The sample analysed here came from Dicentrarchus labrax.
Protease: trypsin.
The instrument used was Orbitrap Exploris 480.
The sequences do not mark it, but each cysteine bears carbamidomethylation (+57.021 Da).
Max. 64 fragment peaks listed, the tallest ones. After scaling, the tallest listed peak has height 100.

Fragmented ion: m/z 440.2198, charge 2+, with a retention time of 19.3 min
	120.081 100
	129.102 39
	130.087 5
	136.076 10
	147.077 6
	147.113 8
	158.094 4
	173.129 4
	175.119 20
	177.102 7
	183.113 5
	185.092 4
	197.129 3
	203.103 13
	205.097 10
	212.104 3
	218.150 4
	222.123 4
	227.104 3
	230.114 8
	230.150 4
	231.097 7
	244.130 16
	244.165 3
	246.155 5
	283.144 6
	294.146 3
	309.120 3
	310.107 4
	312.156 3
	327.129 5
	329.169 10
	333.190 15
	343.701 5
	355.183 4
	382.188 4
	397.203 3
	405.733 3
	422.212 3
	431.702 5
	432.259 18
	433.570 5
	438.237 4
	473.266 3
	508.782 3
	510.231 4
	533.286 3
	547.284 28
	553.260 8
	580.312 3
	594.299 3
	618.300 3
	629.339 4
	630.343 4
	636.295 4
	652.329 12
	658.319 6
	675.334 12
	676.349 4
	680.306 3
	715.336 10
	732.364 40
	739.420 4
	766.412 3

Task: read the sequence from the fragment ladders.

With a charge of 2+, the precursor at m/z 440.2198 amounts to 878.425 Da as a neutral molecule.

y ladder from the C-terminus, baseline water + proton = 19.018:
y1 175.119: +156.101 = R
y2 246.155: +71.036 = A
y3 333.190: +87.035 = S
y4 432.259: +99.069 = V
y5 547.284: +115.025 = D
y6 675.334: +128.050 = Q
y7 732.364: +57.030 = G
From the end of the y ladder to the whole peptide (MH+): 147.07 = F

The spectrum matches FGQDVSAR, whose calculated mass is 878.425 Da.

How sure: almost certain
Interpreted peaks: 120.08 -> immonium F, 732.36 -> y7, 547.28 -> y5, 175.12 -> y1, 432.26 -> y4, 333.19 -> y3, 675.33 -> y6, 715.34 -> y7-NH3, 329.17 -> y6-H2O++, 205.10 -> b2, 177.10 -> a2, 658.32 -> y6-NH3, 246.16 -> y2, 431.70 -> prec-NH3++, 158.09 -> y1-NH3